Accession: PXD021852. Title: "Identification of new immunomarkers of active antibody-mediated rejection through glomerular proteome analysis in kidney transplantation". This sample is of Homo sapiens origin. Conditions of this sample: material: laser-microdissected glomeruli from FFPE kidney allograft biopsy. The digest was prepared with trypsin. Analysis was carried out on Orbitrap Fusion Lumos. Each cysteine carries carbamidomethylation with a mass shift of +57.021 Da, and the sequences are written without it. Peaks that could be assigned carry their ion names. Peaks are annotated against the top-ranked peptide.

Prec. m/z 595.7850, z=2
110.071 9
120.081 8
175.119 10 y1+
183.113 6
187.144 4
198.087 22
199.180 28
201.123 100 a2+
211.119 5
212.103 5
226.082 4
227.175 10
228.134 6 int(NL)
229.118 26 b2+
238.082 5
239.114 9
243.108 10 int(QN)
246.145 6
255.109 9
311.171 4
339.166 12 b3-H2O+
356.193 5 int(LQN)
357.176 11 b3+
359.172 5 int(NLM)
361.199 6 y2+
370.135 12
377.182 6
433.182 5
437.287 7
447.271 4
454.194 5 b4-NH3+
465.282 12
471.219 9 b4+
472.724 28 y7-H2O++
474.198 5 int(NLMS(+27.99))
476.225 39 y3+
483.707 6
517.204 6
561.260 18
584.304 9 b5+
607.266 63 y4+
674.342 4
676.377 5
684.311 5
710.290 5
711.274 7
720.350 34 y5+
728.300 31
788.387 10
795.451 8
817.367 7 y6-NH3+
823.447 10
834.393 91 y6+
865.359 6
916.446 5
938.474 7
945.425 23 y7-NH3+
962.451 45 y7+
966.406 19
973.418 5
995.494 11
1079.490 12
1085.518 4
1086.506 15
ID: DLQNLMS(+27.99)WR, probability 0.90
Modifications: formylation on S7 | Elemental formula: C51H79N15O16S | Mass error: +0.4 ppm | Bonds covered: 7 of 8 | Protein match: Neprilysin (MME, P08473) | Protein positions: 366-374 | Species: Homo sapiens | Residues the ladder does not order: D1-L2